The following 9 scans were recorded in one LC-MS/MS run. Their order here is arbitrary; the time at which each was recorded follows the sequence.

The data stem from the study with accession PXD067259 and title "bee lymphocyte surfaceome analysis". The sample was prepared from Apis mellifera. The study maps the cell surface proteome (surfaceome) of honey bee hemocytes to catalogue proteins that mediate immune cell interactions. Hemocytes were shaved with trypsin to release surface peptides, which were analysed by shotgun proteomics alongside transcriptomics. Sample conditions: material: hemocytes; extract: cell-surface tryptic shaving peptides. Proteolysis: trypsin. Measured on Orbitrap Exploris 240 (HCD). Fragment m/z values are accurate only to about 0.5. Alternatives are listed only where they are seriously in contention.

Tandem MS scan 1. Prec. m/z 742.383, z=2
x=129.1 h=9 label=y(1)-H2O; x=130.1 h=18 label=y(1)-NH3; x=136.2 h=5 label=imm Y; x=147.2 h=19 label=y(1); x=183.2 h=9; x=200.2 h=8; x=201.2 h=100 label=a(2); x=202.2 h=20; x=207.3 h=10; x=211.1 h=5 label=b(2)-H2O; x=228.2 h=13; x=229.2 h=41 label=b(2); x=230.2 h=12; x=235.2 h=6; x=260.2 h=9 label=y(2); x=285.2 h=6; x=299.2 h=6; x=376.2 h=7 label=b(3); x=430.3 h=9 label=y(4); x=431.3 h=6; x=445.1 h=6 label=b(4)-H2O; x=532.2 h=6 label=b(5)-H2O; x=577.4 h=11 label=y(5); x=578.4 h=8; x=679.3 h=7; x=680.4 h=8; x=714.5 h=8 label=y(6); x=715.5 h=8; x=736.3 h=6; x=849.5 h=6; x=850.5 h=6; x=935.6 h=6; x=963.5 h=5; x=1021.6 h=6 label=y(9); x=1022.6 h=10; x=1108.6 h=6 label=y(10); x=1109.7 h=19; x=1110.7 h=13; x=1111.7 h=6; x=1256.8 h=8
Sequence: DLFSSGYHFGLIK
Posterior probability: 99%
RT (min): 45.8

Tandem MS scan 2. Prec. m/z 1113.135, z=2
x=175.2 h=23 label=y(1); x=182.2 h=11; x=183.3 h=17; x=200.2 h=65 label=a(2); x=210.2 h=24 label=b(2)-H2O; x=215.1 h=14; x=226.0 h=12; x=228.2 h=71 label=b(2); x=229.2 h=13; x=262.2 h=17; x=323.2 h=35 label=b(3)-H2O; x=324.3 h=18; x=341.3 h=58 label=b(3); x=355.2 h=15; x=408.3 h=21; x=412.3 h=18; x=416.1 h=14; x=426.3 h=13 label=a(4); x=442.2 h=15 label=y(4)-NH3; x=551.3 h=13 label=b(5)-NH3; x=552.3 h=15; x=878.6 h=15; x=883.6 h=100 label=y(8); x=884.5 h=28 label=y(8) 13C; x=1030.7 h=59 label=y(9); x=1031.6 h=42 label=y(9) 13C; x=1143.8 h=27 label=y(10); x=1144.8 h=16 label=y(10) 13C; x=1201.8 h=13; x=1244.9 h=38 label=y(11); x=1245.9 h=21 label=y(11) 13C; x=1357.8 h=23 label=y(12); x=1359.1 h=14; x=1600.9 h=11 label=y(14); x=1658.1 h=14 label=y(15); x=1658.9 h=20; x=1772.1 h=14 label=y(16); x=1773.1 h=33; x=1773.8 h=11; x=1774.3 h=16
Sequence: QVLINGNELTIFPTLINGIR
Posterior probability: 99%
RT (min): 50.4

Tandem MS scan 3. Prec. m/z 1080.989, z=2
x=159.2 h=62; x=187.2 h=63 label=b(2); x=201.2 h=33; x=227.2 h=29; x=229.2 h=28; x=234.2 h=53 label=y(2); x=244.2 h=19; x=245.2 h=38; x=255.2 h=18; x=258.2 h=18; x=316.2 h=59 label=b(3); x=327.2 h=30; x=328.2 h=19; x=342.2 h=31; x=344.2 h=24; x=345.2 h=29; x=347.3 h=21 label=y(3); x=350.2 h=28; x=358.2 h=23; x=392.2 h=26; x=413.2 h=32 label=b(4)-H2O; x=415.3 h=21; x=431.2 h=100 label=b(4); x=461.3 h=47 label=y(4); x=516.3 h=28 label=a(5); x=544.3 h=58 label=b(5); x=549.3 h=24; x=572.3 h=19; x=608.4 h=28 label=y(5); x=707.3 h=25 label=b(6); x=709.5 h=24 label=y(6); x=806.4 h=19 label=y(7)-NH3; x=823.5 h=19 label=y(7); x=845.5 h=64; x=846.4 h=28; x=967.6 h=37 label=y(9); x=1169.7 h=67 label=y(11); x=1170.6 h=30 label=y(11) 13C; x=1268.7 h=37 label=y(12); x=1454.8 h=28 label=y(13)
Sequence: DAEDLYWVSDGSNTFNISK
Posterior probability: 99%
RT (min): 44.0

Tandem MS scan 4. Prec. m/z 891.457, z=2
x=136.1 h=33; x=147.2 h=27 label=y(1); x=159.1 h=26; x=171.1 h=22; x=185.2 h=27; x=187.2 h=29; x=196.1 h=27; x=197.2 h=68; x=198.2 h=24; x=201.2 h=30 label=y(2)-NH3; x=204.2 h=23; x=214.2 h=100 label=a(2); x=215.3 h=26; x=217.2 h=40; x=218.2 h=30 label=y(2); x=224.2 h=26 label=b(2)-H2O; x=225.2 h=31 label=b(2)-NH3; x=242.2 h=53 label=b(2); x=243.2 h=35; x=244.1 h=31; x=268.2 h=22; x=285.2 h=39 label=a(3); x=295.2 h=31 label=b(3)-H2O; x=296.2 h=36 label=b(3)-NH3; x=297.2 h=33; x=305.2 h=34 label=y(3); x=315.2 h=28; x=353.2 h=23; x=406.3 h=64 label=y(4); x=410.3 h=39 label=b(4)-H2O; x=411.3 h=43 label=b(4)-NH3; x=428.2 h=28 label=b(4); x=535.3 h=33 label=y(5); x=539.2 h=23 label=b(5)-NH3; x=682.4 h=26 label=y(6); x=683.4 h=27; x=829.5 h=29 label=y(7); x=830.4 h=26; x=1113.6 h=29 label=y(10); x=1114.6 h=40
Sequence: QLADQLGVQFFETSAK
Posterior probability: 99%
RT (min): 45.7

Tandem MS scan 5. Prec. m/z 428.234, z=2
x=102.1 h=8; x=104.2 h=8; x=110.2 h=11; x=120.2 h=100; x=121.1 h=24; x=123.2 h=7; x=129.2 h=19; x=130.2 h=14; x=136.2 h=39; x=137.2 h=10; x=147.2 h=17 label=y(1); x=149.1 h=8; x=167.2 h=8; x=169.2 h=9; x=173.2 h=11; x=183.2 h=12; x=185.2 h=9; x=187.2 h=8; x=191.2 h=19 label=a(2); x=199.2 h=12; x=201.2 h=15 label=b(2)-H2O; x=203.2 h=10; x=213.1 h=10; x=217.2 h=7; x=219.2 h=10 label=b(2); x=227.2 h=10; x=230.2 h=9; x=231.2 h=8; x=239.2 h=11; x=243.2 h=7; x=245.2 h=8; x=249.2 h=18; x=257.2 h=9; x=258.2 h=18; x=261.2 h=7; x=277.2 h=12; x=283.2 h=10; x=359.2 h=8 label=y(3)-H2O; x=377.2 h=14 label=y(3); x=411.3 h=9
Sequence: FAFLTEK
Posterior probability: 90%
RT (min): 26.6

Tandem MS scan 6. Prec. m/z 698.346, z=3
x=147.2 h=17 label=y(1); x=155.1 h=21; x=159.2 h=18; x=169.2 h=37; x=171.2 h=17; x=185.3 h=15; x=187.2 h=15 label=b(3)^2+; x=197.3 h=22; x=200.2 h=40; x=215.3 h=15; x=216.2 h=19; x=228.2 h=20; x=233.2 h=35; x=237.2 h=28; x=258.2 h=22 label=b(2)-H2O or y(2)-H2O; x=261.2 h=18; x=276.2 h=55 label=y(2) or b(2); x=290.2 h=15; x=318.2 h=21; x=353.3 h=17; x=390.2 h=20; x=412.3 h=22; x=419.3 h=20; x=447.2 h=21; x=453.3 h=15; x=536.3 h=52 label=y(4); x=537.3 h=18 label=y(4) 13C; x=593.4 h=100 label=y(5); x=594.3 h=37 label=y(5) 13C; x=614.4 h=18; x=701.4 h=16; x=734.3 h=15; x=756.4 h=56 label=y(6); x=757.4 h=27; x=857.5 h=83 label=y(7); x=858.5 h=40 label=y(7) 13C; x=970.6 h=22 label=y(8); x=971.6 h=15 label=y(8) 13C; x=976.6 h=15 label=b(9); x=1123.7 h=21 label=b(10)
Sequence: FKPVSQSDSFITYGPYEK
Posterior probability: 99%
RT (min): 32.3

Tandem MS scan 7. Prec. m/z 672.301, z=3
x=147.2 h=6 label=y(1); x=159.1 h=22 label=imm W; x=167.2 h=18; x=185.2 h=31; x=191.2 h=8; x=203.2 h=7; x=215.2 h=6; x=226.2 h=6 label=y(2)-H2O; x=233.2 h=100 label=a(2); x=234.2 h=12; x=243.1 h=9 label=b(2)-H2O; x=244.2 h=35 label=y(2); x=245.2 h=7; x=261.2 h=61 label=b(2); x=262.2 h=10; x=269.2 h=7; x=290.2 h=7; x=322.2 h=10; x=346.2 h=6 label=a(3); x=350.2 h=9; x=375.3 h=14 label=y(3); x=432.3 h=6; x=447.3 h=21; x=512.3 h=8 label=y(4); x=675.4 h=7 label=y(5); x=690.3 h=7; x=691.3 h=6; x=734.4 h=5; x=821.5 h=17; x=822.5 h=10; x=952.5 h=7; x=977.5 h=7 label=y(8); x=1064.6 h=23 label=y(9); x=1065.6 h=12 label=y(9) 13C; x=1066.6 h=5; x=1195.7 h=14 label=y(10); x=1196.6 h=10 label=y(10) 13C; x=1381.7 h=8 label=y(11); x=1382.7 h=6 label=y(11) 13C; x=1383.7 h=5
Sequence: EMLPYWMSSSQYHMPK
Posterior probability: 99%
RT (min): 41.2

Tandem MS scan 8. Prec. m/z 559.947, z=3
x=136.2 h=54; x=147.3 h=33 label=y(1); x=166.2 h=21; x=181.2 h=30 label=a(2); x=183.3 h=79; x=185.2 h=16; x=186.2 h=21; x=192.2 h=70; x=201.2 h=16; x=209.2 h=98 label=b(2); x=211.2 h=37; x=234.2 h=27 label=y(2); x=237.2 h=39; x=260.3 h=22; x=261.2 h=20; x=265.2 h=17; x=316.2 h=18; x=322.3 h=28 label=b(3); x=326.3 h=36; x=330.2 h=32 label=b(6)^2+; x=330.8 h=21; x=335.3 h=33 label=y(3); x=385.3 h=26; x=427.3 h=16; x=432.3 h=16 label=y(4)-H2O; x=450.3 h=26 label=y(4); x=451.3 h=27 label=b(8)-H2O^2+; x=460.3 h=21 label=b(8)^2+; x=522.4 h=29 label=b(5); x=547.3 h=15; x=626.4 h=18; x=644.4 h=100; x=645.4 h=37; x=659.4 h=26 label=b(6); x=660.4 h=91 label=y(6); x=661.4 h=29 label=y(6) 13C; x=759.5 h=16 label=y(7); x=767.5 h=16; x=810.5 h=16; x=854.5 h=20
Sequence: AHIAEHMEVPIDTSK
Posterior probability: 99%
RT (min): 19.8

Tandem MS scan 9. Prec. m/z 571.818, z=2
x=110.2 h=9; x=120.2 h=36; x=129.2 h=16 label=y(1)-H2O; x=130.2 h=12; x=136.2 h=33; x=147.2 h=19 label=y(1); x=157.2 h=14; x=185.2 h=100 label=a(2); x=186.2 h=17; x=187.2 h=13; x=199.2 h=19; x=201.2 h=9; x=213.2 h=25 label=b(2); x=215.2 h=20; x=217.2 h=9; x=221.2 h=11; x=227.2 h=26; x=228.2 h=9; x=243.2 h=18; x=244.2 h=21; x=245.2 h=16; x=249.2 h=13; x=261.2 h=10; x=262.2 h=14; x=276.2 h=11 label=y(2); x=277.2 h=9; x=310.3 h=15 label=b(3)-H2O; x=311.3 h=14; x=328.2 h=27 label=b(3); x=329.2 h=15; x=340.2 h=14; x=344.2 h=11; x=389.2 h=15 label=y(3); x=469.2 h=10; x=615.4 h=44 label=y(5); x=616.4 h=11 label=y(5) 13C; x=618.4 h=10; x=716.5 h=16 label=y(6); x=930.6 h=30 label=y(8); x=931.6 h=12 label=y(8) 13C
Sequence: LVDVTPEIEK
Posterior probability: 99%
RT (min): 22.9